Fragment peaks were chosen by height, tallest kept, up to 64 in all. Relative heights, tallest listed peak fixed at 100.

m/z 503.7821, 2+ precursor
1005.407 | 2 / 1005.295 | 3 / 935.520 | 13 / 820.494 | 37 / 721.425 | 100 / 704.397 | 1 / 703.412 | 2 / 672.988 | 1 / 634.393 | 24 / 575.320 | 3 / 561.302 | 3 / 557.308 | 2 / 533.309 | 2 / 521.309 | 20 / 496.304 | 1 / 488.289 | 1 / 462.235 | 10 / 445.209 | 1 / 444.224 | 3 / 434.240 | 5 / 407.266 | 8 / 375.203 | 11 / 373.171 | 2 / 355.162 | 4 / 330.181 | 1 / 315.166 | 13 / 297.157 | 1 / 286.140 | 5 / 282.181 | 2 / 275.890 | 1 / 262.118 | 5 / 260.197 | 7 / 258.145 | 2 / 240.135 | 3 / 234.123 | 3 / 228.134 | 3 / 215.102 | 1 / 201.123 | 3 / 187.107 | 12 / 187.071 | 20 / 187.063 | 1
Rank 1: ADVSINFLK, 99%
Mods: none | Chemical formula: C46H75N11O14 | Intensity explained: 90% | Bonds covered: 7 of 8 | Protein: ARF guanine-nucleotide exchange factor 2 (GEA2, P39993) | Protein positions: 491-499 | Precursor neutral mass: 1005.550 Da | Order not fixed by the main ion series: L8-K9
Fragment assignments:
ion	m/z
b2	187.07
int. VS	187.11
int. SI	201.12
int. DV	215.10
int. IN	228.13
int. NF-CO	234.12
a3	258.15
y2	260.20
int. NF	262.12
b3	286.14
int. SIN-H2O	297.16
int. SIN	315.17
b4-H2O	355.16
b4	373.17
int. INF	375.20
y3	407.27
int. SINF	462.24
int. INFL	488.29
y4	521.31
y5	634.39
y6-H2O	703.41
y6-NH3	704.40
y6	721.43
y7	820.49
y8	935.52

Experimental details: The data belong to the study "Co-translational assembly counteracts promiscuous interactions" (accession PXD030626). The sample is from Saccharomyces cerevisiae. Recorded for this sample: material: affinity pull-down eluate. Proteolysis was carried out with trypsin. Instrument for these spectra: Orbitrap Fusion Lumos. Charge deconvolution was applied to those fragments whose charge was readable.